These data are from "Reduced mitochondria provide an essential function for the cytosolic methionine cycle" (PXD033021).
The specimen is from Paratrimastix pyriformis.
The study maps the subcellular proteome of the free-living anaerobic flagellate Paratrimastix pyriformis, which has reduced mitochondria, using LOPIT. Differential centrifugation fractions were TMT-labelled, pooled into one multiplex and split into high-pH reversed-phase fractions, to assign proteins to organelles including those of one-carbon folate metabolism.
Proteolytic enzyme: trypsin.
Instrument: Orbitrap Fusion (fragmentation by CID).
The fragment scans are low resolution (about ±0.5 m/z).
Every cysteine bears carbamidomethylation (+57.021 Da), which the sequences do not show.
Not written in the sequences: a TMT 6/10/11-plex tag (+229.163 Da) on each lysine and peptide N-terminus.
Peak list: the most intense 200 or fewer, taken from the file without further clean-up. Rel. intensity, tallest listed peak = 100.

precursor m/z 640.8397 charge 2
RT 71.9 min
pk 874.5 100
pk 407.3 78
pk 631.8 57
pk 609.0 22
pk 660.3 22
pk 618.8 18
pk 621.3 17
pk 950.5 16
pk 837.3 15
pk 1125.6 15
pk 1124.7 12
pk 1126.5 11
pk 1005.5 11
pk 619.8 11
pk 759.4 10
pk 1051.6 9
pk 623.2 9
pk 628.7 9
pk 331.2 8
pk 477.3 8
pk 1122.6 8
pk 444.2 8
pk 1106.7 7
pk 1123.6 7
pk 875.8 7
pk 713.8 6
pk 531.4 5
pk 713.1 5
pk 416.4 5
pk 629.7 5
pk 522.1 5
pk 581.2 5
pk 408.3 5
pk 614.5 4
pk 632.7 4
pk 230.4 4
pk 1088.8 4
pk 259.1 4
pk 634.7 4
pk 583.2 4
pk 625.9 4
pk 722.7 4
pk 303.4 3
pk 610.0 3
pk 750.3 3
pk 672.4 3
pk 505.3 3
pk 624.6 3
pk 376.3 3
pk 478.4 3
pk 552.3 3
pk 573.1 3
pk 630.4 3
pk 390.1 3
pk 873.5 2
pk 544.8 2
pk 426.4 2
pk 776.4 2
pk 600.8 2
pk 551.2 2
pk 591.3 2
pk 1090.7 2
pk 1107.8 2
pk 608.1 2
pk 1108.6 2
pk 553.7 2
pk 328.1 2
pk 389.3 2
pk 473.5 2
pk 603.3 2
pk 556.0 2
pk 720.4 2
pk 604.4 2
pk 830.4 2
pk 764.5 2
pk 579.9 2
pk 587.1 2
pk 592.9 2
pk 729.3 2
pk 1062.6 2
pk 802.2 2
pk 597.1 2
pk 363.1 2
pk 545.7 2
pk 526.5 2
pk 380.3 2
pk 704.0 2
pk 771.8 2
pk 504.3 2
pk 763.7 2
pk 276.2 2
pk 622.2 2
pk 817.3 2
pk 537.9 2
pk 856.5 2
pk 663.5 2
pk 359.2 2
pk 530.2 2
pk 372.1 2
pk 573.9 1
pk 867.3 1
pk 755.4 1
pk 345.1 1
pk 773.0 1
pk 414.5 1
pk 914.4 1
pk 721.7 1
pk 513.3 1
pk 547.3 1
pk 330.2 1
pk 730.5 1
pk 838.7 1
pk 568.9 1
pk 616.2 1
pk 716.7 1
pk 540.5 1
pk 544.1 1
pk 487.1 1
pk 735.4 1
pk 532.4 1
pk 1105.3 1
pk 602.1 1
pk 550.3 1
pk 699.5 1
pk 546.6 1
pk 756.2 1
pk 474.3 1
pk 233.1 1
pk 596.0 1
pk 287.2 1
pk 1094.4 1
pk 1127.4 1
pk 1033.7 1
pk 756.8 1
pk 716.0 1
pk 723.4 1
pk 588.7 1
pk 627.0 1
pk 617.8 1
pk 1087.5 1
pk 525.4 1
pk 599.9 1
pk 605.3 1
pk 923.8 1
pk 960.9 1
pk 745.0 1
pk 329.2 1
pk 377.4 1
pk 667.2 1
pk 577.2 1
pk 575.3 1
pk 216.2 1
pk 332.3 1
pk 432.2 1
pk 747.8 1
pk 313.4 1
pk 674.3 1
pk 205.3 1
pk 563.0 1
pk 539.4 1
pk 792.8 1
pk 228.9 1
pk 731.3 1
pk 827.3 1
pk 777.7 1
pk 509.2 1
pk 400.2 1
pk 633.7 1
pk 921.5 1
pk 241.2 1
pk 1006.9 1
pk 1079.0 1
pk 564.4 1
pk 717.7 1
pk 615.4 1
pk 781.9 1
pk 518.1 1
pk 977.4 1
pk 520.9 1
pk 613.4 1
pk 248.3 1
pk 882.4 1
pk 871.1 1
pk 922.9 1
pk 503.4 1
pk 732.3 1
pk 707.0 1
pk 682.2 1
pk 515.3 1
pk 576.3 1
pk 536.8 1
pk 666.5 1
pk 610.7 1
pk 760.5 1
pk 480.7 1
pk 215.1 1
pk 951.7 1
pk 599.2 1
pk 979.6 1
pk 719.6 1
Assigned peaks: 407.3 y3 +MTR | 621.3 y5 +VD | 750.3 y6 +E | 837.3 y7 +S | 950.5 y8 +I | 331.2 b1 +T | 531.4 b3 +IS | 660.3 b4 +E | 759.4 b5 +V | 874.5 b6 +D | 1005.5 b7 +M | 1106.7 b8 +T | 505.3 y4-NH3 | 603.3 y5-H2O | 426.4 b2-H2O | 303.4 a1 | 416.4 a2 | 631.8 precursor-H2O^2 | 408.3 y3 13C | 532.4 b3 13C | 622.2 y5 13C | 760.5 b5 13C | 951.7 y8 13C | 1107.8 b8 13C
Call: TISEVDMTR 99%
Modified residues: only the fixed ones; Molecular formula: C50[13C]4H94N13[15N]O19S; Mass error: +0.3 ppm; Intensity explained: 47%; Bond coverage: 8 of 8; Protein: dihydropyrimidine dehydrogenase (NADP(+)) (PAPYR_2780, A0ABQ8UP25); Organism: Paratrimastix pyriformis; Observed mass: 1279.665 Da; Stretches of unproven order: none